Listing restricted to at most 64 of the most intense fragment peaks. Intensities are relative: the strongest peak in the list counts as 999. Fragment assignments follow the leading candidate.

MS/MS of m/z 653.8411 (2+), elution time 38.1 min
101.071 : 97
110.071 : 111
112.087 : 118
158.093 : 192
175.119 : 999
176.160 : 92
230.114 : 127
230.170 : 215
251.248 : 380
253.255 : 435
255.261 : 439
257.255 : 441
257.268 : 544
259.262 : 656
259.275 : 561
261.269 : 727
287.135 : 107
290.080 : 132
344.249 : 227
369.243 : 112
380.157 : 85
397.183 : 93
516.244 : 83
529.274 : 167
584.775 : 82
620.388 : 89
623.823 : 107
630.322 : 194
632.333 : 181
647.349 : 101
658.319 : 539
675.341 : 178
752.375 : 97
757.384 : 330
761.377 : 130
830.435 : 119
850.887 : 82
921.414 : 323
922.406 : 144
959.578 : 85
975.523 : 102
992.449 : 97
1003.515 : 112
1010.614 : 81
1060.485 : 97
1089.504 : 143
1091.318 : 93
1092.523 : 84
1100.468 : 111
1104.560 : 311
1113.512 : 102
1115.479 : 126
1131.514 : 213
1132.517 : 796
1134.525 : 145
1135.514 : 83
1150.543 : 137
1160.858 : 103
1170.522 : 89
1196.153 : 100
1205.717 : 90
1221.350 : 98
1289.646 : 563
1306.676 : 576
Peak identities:
* 175.119 = y1
* 632.333 = y5
* 761.377 = y6
* 921.414 = y7
* 675.341 = b3
* 1003.515 = b6
* 158.093 = y1-NH3
* 287.135 = y2-NH3
* 516.244 = y4-NH3
* 529.274 = b2-NH3
* 658.319 = b3-NH3
* 757.384 = b4-NH3
* 647.349 = a3
* 975.523 = a6
* 1306.676 = precursor
* 101.071 = Imm-Q
* 112.087 = Imm-R-NH3
* 230.170 = tag ion
Possible peptides: {"[+229.1629]-RC[+57.0215]EVTQER": "98%"}
Formula: C49[13C]4H92N17[15N]O18S | Calculated mass: 1305.6662 Da | Intensity explained: 32% | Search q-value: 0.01 | Species: Mytilus galloprovincialis | Measured neutral mass: 1305.668 Da | Stretches of unproven order: V4-Q6

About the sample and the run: Sample species: Mytilus galloprovincialis. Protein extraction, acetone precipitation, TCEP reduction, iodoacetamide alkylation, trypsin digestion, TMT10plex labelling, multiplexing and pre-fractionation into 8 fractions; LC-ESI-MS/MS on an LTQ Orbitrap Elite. The sample: material: oocytes; multiplexed conditions: seawater control, DMSO 1.5 M, ethylene glycol 1.5 M, each cryoprotectant with flash freezing or monitored slow freezing; fraction: 1. The digest was prepared with trypsin. Acquired on LTQ Orbitrap Elite.